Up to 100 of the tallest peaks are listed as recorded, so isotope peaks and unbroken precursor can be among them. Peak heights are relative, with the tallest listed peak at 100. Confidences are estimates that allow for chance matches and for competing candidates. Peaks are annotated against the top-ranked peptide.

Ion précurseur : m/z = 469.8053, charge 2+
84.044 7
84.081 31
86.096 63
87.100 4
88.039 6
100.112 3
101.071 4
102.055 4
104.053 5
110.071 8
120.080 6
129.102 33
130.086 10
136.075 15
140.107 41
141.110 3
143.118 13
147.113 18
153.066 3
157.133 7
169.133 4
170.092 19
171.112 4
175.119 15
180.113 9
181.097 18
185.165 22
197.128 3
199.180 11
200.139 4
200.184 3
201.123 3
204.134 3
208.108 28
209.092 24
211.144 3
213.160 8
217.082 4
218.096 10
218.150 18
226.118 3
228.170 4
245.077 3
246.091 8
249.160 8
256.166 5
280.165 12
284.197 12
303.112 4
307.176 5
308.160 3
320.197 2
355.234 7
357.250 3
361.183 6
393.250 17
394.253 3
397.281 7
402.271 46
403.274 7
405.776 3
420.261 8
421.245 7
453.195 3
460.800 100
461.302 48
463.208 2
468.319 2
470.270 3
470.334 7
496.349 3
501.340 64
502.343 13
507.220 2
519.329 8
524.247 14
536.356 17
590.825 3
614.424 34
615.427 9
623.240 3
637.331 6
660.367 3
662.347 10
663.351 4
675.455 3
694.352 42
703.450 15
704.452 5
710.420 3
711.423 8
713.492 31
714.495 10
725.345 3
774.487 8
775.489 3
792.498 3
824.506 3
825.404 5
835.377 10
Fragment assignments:
- 460.80: precursor-H2O^2
- 501.34: y(4)
- 86.10: imm L/I
- 461.30: precursor-H2O^2 isotope
- 402.27: y(3)
- 614.42: y(5)
- 129.10: y(1)-H2O
- 713.49: y(6)
- 84.08: imm K-NH3
- 208.11: b(2)-H2O
- 209.09: b(2)-NH3
- 185.17: int(VI-CO)
- 218.15: y(2)
- 147.11: y(1)
- 703.45: b(6)-H2O
- 502.34: y(4) isotope
- 284.20: int(VK(prop))
- 714.50: y(6) isotope
- 130.09: y(1)-NH3
- 615.43: y(5) isotope
- 213.16: int(VI)
- 774.49: b(7)-H2O
- 420.26: b(4)-H2O
- 519.33: b(5)-H2O
- 403.27: y(3) isotope
- 355.23: int(VK(prop)A)
- 397.28: int(IVK(prop))
- 421.25: b(4)-NH3
- 84.04: imm Q-NH3
- 256.17: int(K(prop)A)
- 704.45: b(6)-H2O isotope
- 307.18: b(3)-H2O
- 87.10: imm L/I isotope
- 228.17: int(K(prop)A-CO)
- 169.13: int(PV-CO)
- 200.14: y(2)-H2O
- 101.07: a(1)
- 197.13: int(PV)
- 496.35: int(VIVK(prop))
- 792.50: b(7)
- 201.12: y(2)-NH3
- 226.12: b(2)
- 775.49: b(7)-H2O isotope
- 308.16: b(3)-NH3
- 405.78: y(7)^2
- 357.25: y(6)^2
- 468.32: int(IVK(prop)A)
Putative IDs:
1) QPVIVK(prop)AK: 0.90
PTMs: propionylation on K6
Chemical formula: C44H79N11O11
Theoretical neutral mass: 937.5961 Da
Matched intensity: 64%
Bond coverage: 7 of 7
Observed mass: 937.596 Da
Residues whose order the peaks leave open: none

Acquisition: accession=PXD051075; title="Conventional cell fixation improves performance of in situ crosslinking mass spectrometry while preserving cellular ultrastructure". Organisms in this study: Escherichia coli and Homo sapiens. Sample conditions: strain: A549; material: cells; treatment: 4% formaldehyde fixation; dose: 1 mM labeling reagent; time: 30 min labeling; medium: Ham's F-12K with 10% FBS. Proteolytic enzyme: trypsin. Tandem mass spectra were obtained on Orbitrap Eclipse by means of HCD fragmentation.